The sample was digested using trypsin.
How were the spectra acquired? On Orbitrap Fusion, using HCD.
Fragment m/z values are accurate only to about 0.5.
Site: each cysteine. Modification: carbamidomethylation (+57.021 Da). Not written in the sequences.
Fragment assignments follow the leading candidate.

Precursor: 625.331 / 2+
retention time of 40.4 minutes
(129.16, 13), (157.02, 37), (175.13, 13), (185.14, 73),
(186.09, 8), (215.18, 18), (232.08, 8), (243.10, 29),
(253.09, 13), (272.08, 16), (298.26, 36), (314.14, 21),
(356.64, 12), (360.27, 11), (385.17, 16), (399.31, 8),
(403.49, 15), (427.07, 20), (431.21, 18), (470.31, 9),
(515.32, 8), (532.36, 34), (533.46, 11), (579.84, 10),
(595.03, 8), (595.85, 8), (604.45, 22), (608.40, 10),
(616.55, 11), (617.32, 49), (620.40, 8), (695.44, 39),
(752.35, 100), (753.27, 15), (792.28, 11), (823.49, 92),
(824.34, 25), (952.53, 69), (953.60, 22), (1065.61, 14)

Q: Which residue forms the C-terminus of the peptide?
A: Arginine [R].

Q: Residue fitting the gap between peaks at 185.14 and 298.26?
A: Gap 113.12: leucine or isoleucine (L/I), residue mass 113.08.

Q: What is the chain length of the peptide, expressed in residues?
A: A total of 12 residues.

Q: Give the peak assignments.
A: 175.13 y1 +R, 232.08 y2 +G, 360.27 y3 +Q, 431.21 y4 +A, 532.36 y5 +T, 695.44 y6 +Y, 752.35 y7 +G, 823.49 y8 +A, 952.53 y9 +E, 1065.61 y10 +I, 185.14 b2 +AL, 298.26 b3 +I, 215.18 y2-NH3, 515.32 y5-NH3, 403.49 y8-H2O²⁺, 399.31 a4, 470.31 a5, 157.02 a2 or y1-H2O, 616.55 prec-H2O²⁺, 753.27 y7 13C, 824.34 y8 13C, 953.60 y9 13C

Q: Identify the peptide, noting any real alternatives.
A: ALIEAGYTAQGR (99%)

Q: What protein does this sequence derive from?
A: Oligopeptidase B (Mchl_0465, B7L0C3), residues 545 to 556.

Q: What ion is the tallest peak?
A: m/z: 752.35 | Ion: y7 | Description: the last 7 residues (GYTAQGR), charge 1+

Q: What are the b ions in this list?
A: b2 and b3.

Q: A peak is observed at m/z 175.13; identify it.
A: mz=175.13; ion=y1; description=the last residue (R), charge 1+